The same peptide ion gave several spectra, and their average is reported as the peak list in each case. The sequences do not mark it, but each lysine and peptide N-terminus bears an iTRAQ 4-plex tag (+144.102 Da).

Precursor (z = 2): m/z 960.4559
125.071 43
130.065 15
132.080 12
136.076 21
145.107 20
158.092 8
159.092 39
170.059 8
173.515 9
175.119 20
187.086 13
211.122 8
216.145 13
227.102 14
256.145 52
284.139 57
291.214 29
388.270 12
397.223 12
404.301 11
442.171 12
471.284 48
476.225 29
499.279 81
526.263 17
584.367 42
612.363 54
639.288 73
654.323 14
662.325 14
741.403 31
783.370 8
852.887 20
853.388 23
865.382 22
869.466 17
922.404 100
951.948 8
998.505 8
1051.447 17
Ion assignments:
175.119,y1 +R
476.225,y3 +WD
639.288,y4 +Y
865.382,y6 +PE
922.404,y7 +G
1051.447,y8 +E
852.887,y13(2+)
216.145,b1 +A
499.279,b3 +PW
612.363,b4 +I
741.403,b5 +E
869.466,b6 +Q
998.505,b7 +E
158.092,y1-NH3
471.284,a3
584.367,a4
951.948,precursor-NH3(2+)
227.102,int. PE
256.145,int. PW-CO
284.139,int. PW
397.223,int. PWI
526.263,int. PWIE
654.323,int. PWIEQ
783.370,int. PWIEQE
136.076,immonium Y
159.092,immonium W
145.107,cleaved tag
853.388,y13(2+) isotope
Best candidate: APWIEQEGPEYWDR
Reliability: 99%
Modifications: only the fixed ones | Bonds covered: 10 of 13

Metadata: The analysed material came from Plasmodium falciparum. Peptides were fragmented with HCD.